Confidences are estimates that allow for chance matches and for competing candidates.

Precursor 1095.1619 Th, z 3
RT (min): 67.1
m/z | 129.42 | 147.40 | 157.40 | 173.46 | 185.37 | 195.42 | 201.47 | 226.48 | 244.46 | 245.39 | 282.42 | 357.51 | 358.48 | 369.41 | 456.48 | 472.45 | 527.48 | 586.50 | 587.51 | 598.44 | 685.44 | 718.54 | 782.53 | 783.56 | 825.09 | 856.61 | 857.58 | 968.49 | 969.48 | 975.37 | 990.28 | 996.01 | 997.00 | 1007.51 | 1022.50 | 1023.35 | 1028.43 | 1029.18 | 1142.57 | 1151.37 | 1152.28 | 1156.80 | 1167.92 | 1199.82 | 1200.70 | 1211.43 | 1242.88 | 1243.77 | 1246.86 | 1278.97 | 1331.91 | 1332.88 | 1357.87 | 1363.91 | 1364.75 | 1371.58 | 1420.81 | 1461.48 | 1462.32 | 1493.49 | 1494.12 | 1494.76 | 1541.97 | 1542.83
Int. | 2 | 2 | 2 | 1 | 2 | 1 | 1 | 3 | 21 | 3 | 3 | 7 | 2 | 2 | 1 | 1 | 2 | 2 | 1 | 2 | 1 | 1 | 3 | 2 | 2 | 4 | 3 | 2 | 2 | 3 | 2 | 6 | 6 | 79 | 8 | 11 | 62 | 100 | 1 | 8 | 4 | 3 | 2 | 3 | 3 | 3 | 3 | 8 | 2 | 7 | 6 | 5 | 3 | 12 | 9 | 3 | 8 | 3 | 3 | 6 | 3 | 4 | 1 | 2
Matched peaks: y2 244.46, y6 782.53, y6 isotope 783.56, y15^2+ 856.61, y28^3+ 996.01, y29^3+ 1028.43, y21^2+ 1199.82, y25^2+ 1357.87, y28^2+ 1493.49
Candidate: LSPPSSSAASSYSFSDLNSTRGDADM(+15.99)YDLPK via the M+1 peak
Chance of being right: 0.40
Runners-up: LSPPSSSAASSYSFSDLN(+0.98)STRGDADM(+15.99)YDLPK, 0.35
Deamidation and a 13C precursor both add about 1 Da.

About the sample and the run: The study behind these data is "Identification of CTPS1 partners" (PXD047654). The analysed material came from Homo sapiens. The study asks which proteins associate with the CTP synthetase CTPS1. GFP-tagged CTPS1 or GFP alone was stably expressed in CTPS1-knockout HEK293T cells and pulled down with anti-GFP beads for interactor identification by LC-MS/MS, with four independent samples per bait. Conditions of this sample: strain: HEK293T; material: cells; extract: GFP-Trap immunoprecipitate, on-bead tryptic digest. Enzyme: trypsin. The mass spectrometer used was Orbitrap Fusion, with HCD as the fragmentation method. The fragment scans are low resolution (about ±0.5 m/z).